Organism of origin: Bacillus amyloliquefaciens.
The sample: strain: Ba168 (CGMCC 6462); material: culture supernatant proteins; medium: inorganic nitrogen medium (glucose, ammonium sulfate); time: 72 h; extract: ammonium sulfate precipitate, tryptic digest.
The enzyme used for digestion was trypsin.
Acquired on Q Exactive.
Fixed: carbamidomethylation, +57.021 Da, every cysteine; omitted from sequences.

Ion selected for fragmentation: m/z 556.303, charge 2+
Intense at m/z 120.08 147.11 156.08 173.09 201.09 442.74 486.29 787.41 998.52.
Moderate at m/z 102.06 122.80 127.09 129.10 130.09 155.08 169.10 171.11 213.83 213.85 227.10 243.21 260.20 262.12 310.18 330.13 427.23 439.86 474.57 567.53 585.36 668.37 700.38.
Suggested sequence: LGGPSDVPELK
Conf.: confident
Could also be: nothing close
Mods: none | Chemical formula: C49H82N12O17 | Monoisotopic mass: 1110.5921 Da | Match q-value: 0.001 | Observed mass: 1110.591 Da | Residues whose order the peaks leave open: P8-E9
Peak labels: y4 486.29 | y10 998.52 | y8 2+ 442.74 | y7 787.41 | y1 147.11 | y2 260.20 | y5 585.36 | int(GP-CO) 127.09 | y1-H2O 129.10 | int(PE) 227.10 | y6 700.38 | int(GP) 155.08 | immonium E 102.06 | y1-NH3 130.09 | b2 171.11